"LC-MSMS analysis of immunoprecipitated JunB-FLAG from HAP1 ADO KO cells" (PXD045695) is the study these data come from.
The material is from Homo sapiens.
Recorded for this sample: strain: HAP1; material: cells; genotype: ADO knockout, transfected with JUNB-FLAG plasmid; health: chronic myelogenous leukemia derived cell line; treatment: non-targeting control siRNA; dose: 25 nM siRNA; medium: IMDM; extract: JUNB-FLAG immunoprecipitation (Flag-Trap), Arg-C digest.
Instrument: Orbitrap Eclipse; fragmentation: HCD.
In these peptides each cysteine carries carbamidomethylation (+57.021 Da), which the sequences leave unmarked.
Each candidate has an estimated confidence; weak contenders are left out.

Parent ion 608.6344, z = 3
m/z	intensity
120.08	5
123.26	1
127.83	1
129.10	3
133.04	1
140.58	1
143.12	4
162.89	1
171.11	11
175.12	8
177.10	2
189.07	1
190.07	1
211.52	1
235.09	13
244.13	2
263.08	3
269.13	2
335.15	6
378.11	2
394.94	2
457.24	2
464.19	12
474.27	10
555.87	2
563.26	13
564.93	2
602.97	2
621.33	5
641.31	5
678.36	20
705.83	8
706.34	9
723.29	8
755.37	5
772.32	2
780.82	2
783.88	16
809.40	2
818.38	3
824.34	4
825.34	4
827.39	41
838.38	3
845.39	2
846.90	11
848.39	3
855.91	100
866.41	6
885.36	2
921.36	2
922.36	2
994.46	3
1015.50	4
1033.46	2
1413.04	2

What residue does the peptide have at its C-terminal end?
R, that is, arginine.

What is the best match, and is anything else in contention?
IGSGVERMGAGMGFGLER
Match confidence: 0.99

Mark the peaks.
175.12 [y1], 474.27 [y4], 621.33 [y5], 678.36 [y6], 809.40 [y7], 866.41 [y8], 563.26 [y11++], 641.31 [y12++], 705.83 [y13++], 755.37 [y14++], 783.88 [y15++], 827.39 [y16++], 855.91 [y17++], 171.11 [b2], 1015.50 [b11], 457.24 [y4-NH3], 846.90 [y17-H2O++], 143.12 [a2], 189.07 [int(MG)], 244.13 [int(SGV)], 120.08 [immonium F], 706.34 [y13++ M+1]

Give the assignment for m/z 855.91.
The peak at m/z 855.91 is y17++: the last 17 residues (GSGVERMGAGMGFGLER), charge 2+.

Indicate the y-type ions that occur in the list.
y1, y4, y5, y6, y7, y8, y11, y12, y13, y14, y15, y16 and y17.

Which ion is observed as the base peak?
m/z 855.91, ion y17++, the last 17 residues (GSGVERMGAGMGFGLER), charge 2+.

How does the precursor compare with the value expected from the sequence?
Calculation gives m/z 608.6346, hence an error of -0.2 ppm.